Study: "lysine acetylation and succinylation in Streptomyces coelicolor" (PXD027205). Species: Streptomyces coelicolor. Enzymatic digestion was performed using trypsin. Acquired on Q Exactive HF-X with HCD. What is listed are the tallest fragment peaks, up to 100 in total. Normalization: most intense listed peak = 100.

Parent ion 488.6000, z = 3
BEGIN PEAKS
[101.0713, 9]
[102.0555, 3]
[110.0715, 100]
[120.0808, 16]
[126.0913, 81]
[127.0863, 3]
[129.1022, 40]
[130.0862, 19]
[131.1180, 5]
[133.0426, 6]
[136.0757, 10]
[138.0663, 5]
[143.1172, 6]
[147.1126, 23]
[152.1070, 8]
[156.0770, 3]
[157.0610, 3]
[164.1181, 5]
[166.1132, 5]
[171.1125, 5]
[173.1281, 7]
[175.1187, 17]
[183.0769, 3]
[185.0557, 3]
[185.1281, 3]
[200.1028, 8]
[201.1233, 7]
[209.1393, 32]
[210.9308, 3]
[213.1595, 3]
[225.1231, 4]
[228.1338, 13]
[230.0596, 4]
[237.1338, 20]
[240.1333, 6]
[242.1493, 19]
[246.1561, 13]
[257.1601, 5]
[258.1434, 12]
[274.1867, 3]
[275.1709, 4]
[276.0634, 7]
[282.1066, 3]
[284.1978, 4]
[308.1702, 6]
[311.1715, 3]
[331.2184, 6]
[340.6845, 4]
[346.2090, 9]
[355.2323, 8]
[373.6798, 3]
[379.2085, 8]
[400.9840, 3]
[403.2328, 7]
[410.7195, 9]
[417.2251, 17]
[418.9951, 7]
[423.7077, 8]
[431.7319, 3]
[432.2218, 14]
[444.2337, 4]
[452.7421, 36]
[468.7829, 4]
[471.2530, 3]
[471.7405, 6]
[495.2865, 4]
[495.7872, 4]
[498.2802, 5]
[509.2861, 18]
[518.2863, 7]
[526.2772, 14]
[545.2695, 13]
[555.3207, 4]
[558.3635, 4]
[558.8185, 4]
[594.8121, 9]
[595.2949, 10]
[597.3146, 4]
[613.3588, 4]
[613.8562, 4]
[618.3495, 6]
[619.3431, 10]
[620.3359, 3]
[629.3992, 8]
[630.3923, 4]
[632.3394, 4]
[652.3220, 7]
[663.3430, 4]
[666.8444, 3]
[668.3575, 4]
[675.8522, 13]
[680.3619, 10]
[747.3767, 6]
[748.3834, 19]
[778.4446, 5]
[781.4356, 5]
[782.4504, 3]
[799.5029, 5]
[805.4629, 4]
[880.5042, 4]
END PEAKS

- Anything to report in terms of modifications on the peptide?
  The answer is yes: acetylation on K9.

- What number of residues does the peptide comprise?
  Number of residues: 12.

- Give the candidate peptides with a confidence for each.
  ISDLTEHLK(+42.01)THK (high, 98%)

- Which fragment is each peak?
  102.06	E immonium
110.07	H immonium
126.09	K(ac)-NH3 immonium
129.10	y1-H2O
130.09	y1-NH3
143.12	K(ac) immonium
147.11	y1
173.13	a2
201.12	b2
403.23	y6++
509.29	y8-H2O++
518.29	y8++
555.32	y4
632.34	y10++
666.84	y11-H2O++
675.85	y11++
805.46	y6

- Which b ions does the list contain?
  b2.

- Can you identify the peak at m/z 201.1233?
  The peak at m/z 201.1233 comes from b2, that is, the first 2 residues (IS), charge 1+.

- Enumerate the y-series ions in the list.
  y1, y4, y6, y8, y10 and y11.